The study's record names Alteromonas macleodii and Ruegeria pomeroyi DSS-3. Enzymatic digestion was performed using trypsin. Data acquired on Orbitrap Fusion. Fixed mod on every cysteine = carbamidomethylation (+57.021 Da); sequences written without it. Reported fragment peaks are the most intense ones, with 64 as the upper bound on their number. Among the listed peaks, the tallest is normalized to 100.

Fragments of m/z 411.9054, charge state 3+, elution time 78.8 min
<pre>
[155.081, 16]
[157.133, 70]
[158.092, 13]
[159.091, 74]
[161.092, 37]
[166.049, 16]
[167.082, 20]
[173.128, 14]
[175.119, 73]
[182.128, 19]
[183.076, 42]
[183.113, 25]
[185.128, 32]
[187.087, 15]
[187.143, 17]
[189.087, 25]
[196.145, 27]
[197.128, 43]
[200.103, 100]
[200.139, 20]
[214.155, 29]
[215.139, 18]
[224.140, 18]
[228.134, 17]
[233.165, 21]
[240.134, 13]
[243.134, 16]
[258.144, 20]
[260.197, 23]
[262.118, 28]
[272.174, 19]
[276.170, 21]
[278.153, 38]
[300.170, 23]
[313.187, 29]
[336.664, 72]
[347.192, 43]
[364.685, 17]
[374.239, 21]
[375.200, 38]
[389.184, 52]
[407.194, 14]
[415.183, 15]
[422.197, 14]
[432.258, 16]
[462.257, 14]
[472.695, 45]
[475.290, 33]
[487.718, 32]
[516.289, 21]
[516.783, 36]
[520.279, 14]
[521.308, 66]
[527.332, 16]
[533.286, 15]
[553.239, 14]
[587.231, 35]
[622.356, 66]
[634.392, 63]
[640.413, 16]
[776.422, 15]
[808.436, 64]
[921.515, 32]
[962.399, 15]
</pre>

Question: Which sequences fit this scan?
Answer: LAQLWFKAEK, 0.99

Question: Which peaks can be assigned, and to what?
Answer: 347.192 [y3], 475.290 [y4], 622.356 [y5], 808.436 [y6], 921.515 [y7], 185.128 [b2], 313.187 [b3], 258.144 [y2-H2O], 516.289 [y8-H2O²⁺], 516.783 [y8-NH3²⁺], 157.133 [a2], 533.286 [int. WFKA], 159.091 [imm(W)]

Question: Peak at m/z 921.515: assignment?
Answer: The m/z 921.515 peak is y7, meaning the last 7 residues (LWFKAEK), charge 1+.